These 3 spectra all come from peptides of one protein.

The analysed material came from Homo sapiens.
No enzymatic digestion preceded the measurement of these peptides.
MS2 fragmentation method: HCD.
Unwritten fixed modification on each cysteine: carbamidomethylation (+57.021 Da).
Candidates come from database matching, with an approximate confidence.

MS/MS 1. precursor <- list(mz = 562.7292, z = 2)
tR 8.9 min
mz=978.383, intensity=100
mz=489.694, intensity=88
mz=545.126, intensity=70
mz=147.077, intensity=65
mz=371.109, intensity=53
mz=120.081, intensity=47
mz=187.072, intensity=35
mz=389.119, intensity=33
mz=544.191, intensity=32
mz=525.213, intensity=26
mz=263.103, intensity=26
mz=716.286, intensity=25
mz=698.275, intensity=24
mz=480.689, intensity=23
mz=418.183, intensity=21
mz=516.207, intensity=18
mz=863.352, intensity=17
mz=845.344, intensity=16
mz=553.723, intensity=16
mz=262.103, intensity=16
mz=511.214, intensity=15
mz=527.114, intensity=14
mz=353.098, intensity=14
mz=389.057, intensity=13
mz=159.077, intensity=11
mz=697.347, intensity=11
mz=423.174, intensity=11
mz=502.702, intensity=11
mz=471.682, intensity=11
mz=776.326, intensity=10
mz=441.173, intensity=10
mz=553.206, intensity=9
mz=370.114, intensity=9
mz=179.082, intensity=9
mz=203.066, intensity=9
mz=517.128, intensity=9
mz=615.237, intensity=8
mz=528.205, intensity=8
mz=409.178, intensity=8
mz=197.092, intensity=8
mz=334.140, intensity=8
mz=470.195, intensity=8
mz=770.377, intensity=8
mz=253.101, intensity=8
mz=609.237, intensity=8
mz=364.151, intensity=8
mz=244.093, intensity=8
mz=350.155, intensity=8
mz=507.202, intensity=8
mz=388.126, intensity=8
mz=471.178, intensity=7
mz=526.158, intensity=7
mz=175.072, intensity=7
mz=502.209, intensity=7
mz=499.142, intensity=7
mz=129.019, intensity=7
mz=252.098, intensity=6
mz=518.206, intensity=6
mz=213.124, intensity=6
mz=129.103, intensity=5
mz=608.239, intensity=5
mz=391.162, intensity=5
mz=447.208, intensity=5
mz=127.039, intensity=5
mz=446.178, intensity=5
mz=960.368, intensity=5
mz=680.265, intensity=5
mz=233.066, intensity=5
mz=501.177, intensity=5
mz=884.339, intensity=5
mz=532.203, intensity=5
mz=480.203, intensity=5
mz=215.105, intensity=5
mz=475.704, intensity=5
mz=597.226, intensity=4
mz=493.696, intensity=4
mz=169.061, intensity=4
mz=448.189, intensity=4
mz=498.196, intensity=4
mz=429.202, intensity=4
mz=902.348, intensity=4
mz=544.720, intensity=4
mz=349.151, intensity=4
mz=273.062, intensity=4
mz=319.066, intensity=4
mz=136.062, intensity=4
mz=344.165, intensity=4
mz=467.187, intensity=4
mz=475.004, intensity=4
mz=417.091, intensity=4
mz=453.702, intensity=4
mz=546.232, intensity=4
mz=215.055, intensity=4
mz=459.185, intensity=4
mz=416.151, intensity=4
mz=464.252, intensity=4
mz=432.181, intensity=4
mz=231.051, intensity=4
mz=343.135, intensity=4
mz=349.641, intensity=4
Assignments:
978.383  b_9
489.694  b_9++
147.077  y_2
120.081  imm. F
187.072  internal DA
525.213  b_10++
263.103  internal FD
716.286  b_7
698.275  b_7-H2O
480.689  b_9-H2O++
516.207  b_10-H2O++
863.352  b_8
845.344  b_8-H2O
553.723  precursor-H2O++
262.103  y_3
159.077  internal DA-CO
441.173  b_4
203.066  b_2
615.237  b_6
528.205  b_5
334.140  internal FDA
364.151  internal TFD
244.093  y_3-H2O
175.072  a_2
391.162  y_4-H2O
960.368  b_9-H2O
597.226  b_6-H2O
432.181  b_8++
349.641  b_7-H2O++
Top hit: SDTHSSTFDAG
Conf.: almost certain

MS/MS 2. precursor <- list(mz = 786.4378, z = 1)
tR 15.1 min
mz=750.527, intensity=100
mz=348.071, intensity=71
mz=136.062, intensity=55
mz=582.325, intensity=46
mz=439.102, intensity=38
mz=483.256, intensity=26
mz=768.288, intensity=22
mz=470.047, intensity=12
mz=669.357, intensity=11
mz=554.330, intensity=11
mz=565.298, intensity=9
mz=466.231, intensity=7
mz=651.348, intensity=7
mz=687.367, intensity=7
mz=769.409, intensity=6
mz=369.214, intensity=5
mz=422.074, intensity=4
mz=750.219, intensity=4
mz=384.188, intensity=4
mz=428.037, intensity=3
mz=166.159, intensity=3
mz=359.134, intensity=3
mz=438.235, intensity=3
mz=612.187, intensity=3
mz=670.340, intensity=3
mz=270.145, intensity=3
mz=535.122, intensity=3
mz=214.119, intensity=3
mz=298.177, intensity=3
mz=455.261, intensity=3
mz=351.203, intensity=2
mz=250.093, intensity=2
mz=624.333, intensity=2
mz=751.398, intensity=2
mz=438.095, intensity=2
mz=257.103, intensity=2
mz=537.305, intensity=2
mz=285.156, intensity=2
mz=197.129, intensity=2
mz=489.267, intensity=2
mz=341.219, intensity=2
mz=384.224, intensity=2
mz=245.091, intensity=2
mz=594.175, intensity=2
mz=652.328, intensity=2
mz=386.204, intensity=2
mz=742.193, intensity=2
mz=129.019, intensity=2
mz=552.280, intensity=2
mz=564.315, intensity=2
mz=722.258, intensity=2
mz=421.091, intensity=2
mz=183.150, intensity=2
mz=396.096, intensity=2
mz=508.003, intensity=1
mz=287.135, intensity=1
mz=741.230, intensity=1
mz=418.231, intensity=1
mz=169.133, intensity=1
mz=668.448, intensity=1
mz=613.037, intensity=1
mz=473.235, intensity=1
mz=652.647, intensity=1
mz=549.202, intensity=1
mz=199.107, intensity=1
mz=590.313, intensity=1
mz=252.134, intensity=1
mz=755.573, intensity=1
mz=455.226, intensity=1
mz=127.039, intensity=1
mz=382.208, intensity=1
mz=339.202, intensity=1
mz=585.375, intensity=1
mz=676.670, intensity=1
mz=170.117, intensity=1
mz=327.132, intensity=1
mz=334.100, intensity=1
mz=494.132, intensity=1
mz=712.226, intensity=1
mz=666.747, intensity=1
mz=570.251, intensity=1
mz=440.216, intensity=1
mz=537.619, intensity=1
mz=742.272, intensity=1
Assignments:
582.325  b_6
483.256  b_5
669.357  b_7
554.330  a_6
565.298  b_6-NH3
466.231  b_5-NH3
651.348  b_7-H2O
687.367  y_7
769.409  precursor-NH3
369.214  b_4
384.188  internal PTAN
670.340  y_7-NH3
270.145  internal PTA
298.177  b_3
455.261  a_5
351.203  b_4-H2O
285.156  internal ANV
197.129  b_2
489.267  y_5
341.219  a_4
652.328  b_7-NH3
386.204  internal TANV
564.315  b_6-H2O
287.135  internal TAN
418.231  y_4
169.133  a_2
590.313  y_6
252.134  internal PTA-H2O
Top hit: VPTANVSV
Conf.: almost certain

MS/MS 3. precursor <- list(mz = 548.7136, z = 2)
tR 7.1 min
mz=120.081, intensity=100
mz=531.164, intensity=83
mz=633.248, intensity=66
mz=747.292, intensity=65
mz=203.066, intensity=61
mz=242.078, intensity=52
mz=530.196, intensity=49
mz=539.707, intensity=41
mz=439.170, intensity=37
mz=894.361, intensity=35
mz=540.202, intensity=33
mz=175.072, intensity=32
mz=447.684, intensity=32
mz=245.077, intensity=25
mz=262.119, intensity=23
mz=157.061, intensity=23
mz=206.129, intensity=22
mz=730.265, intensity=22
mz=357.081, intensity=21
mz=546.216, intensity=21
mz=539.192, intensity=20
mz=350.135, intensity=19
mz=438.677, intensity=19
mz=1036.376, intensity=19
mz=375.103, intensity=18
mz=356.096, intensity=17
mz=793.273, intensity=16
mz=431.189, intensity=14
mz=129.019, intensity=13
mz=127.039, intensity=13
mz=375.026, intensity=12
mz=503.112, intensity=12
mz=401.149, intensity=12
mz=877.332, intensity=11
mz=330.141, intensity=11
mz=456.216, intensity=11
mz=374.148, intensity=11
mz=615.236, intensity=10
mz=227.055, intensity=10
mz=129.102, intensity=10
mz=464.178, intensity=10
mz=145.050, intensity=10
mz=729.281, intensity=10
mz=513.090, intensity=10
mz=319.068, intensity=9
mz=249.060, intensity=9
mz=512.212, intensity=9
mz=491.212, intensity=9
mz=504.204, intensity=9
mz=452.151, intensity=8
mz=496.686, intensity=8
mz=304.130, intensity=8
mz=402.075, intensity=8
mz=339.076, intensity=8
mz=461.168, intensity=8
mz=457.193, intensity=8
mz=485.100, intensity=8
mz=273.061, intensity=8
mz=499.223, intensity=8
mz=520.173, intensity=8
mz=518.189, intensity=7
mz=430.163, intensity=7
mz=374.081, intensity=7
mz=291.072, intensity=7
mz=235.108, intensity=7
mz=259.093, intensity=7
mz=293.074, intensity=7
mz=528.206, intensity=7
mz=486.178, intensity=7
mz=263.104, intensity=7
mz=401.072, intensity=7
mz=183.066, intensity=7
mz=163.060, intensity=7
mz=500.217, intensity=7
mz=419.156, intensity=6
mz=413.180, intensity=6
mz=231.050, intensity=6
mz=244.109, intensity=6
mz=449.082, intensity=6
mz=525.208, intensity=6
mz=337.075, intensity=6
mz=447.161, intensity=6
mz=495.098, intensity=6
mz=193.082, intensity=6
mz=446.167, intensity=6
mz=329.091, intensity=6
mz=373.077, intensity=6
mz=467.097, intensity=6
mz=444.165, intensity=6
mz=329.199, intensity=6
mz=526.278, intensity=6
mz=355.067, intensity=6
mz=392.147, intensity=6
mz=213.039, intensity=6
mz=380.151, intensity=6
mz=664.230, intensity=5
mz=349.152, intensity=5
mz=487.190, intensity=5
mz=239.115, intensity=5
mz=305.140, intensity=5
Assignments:
120.081  imm. F
633.248  y_6
747.292  y_7
203.066  b_2
539.707  precursor-H2O++
439.170  y_8-NH3++
894.361  y_8
540.202  precursor-NH3++
175.072  a_2
447.684  y_8++
262.119  internal FN
730.265  y_7-NH3
546.216  y_5
350.135  b_3
438.677  y_8-H2O++
431.189  y_4
877.332  y_8-NH3
330.141  y_3
374.148  y_7++
615.236  y_6-H2O
464.178  b_4
729.281  y_7-H2O
496.686  y_9-NH3++
235.108  internal DF-CO
528.206  y_5-H2O
263.104  internal DF
413.180  y_4-H2O
193.082  y_2
446.167  b_4-H2O
444.165  b_8-NH3++
349.152  internal FNS
487.190  b_9-H2O++
239.115  internal TH
Top hit: SDFNSDTHSS
Conf.: almost certain

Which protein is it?
Glyceraldehyde-3-phosphate dehydrogenase (GAPDH, P04406).

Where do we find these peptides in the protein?
VPTANVSV (235-242), SDFNSDTHSS (284-293), SDTHSSTFDAG (288-298).

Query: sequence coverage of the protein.
Together they cover 23 out of 335 residues (7%).